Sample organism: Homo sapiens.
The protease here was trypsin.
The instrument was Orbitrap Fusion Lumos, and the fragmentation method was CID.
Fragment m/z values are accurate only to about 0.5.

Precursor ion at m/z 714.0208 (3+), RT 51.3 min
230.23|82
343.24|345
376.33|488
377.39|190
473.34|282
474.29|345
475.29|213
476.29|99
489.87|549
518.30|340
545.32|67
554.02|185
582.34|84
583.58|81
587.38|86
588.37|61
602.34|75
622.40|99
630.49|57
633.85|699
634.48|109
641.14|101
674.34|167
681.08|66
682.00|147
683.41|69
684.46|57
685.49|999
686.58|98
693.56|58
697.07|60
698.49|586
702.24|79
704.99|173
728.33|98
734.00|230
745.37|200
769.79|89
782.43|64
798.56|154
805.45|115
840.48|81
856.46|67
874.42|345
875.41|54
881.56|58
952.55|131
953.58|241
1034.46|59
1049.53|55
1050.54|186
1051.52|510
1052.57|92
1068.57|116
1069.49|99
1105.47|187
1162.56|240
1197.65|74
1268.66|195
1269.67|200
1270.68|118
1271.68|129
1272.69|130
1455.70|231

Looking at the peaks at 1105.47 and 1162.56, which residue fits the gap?
The residue matching the gap of 57.09 is glycine (G), residue mass 57.02.

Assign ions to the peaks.
mz,ion
376.33,y1 +K(tmt)
473.34,y2 +P
685.49,y4 +PD
343.24,y4++
881.56,y6 +PV
489.87,y7++ +P
554.02,y9++ +AG
633.85,y10++ +C(cam)
698.49,y11++ +E
734.00,y12++ +A
798.56,y13++ +E
545.32,b5
674.34,b6 +E
745.37,b7 +A
874.42,b8 +E
1034.46,b9 +C(cam)
1105.47,b10 +A
1162.56,b11 +G
630.49,b12++ +P
1455.70,b14 +PV
856.46,b8-H2O
728.33,b14++ or b7-NH3
686.58,y4 isotope
875.41,b8 isotope

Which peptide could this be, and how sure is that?
VTDTQEAEC(cam)AGPPVPDPK(tmt)
Est. probability: 99%
Lower-ranked matches: none close